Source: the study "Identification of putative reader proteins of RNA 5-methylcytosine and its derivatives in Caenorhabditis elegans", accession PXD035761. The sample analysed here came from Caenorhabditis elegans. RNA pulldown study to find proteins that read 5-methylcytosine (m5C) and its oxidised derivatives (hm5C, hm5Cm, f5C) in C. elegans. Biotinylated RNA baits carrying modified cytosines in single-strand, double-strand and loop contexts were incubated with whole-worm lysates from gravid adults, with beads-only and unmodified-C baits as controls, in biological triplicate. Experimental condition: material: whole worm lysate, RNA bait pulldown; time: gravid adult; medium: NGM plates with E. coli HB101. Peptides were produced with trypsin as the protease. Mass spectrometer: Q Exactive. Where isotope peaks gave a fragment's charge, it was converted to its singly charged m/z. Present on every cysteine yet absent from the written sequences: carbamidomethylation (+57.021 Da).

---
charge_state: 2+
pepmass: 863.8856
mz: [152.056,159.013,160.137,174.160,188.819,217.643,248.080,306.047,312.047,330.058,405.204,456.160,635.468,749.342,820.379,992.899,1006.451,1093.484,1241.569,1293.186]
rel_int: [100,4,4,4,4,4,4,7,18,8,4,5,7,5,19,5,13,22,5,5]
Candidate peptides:
1) LDSGNFSWASEQT[Formyl]TR	0.15
2) LDSGNFSWASEQTT[Formyl]R	0.15
3) LDSGNFSWAS[Formyl]EQTTR	0.05
Too few site-determining ions to place the modification firmly.
Fragment annotation for the first candidate: 405.204: y3, 749.342: y6, 820.379: y7, 1006.451: y8, 1093.484: y9